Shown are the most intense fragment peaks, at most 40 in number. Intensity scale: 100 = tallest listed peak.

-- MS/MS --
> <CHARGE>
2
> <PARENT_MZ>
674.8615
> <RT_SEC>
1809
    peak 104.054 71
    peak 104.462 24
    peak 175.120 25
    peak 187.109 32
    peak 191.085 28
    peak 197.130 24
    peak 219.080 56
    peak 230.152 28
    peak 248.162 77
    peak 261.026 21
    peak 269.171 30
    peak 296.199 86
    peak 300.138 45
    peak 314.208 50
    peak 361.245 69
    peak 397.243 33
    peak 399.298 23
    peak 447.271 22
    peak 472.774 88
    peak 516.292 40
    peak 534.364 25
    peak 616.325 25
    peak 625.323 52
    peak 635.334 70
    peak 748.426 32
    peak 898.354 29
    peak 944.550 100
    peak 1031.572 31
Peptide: VSMSPVLHTQNK(+8)
Match confidence: 99%
Modified residues: a heavy SILAC label on K12
Elemental formula: C51[13C]6H97N15[15N]2O18S
Calculated mass: 1347.7060 Da
Share of listed intensity explained: 63%
Cleavages seen: 7 of 11
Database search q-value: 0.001
Source protein: Nuclear pore membrane glycoprotein 210 (NUP210, Q8TEM1)
Organism: Homo sapiens
Neutral mass: 1347.708 Da
Residues the ladder does not order: P5-V6, H8-Q10, N11-K12
Explained peaks: 104.054 is imm M, 187.109 is b2, 191.085 is int. SM-28, 197.130 is int. PV, 219.080 is int. SM, 269.171 is y2, 300.138 is b3-18, 397.243 is int. SPVL, 447.271 is int. PVLH, 472.774 is y8^2, 516.292 is y9^2, 616.325 is y11-18^2, 625.323 is y11^2, 635.334 is y5, 748.426 is y6, 944.550 is y8, 1031.572 is y9

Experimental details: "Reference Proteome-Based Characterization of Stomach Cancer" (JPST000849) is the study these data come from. Material from Homo sapiens was analysed. Sample conditions: strain: SNU-16; material: cells; health: stomach cancer; fraction: fraction 6. Digestion of the proteins employed trypsin. How were the spectra acquired? On Q Exactive, using HCD.